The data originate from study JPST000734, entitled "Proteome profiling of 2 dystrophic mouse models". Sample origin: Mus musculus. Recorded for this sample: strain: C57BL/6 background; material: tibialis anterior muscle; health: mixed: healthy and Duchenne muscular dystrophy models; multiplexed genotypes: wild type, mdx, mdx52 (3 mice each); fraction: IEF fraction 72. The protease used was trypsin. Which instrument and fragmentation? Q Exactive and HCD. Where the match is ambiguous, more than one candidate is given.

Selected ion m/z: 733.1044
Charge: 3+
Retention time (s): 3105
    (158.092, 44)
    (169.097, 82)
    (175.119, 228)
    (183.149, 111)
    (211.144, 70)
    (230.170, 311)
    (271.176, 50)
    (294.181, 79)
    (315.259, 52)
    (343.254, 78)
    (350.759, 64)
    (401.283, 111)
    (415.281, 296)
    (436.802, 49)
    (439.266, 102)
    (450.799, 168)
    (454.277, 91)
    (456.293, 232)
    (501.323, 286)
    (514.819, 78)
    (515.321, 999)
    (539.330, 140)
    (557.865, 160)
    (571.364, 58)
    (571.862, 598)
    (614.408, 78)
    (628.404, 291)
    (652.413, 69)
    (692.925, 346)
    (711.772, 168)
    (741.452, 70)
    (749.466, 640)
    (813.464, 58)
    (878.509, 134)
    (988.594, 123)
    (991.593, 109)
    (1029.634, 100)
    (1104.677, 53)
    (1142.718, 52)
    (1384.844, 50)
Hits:
1. [TMT6plex]-LK[TMT6plex]EAELLEPLM[Oxidation]PAIR (99%)
Elemental formula: C94[13C]8H175N21[15N]2O27S
Error: -2.0 ppm
Matched intensity: 84%
Bond coverage: 11 of 14
Protein: Coatomer subunit beta (Copb1, Q9JIF7)
Position in protein: 127-141
Measured neutral mass: 2196.291 Da
Peak annotations: 175.119 = y1 +R, 456.293 = y4 +PAI, 813.464 = y7 +PLM[Oxidation], 343.254 = b1 +[TMT6plex]-L, 350.759 = b2++ +K[TMT6plex], 415.281 = b3++ +E, 450.799 = b4++ +A, 1029.634 = b5 +E, 515.321 = b5++, 1142.718 = b6 +L, 571.862 = b6++, 628.404 = b7++ +L, 1384.844 = b8 +E, 692.925 = b8++, 741.452 = b9++ +P, 158.092 = y1-NH3, 271.176 = y2-NH3, 439.266 = y4-NH3, 539.330 = y5-CH4SO, 652.413 = y6-CH4SO, 749.466 = y7-CH4SO, 878.509 = y8-CH4SO, 991.593 = y9-CH4SO, 1104.677 = y10-CH4SO, 315.259 = a1, 711.772 = precursor-CH4SO+++, 169.097 = internal-PA, 183.149 = internal-PL-CO, 211.144 = internal-PL, 230.170 = tag ion